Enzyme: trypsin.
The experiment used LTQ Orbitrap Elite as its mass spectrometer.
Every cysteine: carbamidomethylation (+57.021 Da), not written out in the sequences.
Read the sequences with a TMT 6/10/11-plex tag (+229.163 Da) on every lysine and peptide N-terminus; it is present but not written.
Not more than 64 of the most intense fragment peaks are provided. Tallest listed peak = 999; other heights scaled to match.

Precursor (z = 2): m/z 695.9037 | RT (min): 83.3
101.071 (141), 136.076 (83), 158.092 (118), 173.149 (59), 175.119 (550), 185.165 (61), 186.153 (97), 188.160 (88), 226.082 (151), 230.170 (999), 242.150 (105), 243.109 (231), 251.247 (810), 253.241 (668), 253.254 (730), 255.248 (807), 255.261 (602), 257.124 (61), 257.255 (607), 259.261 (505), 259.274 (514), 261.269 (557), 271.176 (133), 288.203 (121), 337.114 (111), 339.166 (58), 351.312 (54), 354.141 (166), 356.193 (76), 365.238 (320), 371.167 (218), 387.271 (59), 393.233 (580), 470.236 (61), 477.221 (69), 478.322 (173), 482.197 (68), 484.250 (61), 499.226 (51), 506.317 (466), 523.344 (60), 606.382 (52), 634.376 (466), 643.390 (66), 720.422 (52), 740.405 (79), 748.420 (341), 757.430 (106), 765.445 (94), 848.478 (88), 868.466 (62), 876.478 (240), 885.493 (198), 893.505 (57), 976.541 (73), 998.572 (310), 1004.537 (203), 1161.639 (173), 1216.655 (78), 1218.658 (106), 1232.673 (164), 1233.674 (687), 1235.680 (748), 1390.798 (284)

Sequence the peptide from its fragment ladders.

Charge 2+ and m/z 695.9037 put the neutral mass of the precursor at 1389.793 Da.

The y ions, taken from the C-terminus, build up from water plus a proton (19.018):
y1 175.119: +156.101 = R
y2 288.203: +113.084 = L/I
y3 387.271: +99.068 = V
y5 643.390: +256.119 = possibly Q + Q
y6 757.430: +114.040 = N
y7 885.493: +128.063 = Q
y8 998.572: +113.079 = L/I
Last y -> MH+ (whole peptide): 392.23 = Y with the terminal +229.16

b fragments, read from the N-terminus, starting with one proton (1.007):
b1 393.233: +392.226 = Y with the terminal +229.16
b2 506.317: +113.084 = L/I
b3 634.376: +128.059 = Q
b4 748.420: +114.044 = N
b5 876.478: +128.058 = Q
b6 1004.537: +128.059 = Q
Delta mass, final b ion to full peptide (MH+ minus water): 368.25 = an unread stretch

So the match is YIQNQQVIR, and its mass works out to 1389.793 Da. The masses do not tell L from I, so that choice is not read from the ladders.

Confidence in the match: 99%
Matched peaks: 101.07 [imm. Q] | 136.08 [imm. Y] | 158.09 [y_1-NH3] | 175.12 [y_1] | 230.17 [intact tag] | 271.18 [y_2-NH3] | 288.20 [y_2] | 356.19 [internal IQN] | 365.24 [a_1] | 371.17 [internal QNQ] | 387.27 [y_3] | 393.23 [b_1] | 470.24 [internal NQQV] | 478.32 [a_2] | 484.25 [internal IQNQ] | 499.23 [internal QNQQ] | 506.32 [b_2] | 606.38 [a_3] | 634.38 [b_3] | 643.39 [y_5] | 720.42 [a_4] | 740.41 [y_6-NH3] | 748.42 [b_4] | 757.43 [y_6] | 848.48 [a_5] | 868.47 [y_7-NH3] | 876.48 [b_5] | 885.49 [y_7] | 976.54 [a_6] | 998.57 [y_8] | 1004.54 [b_6] | 1390.80 [p]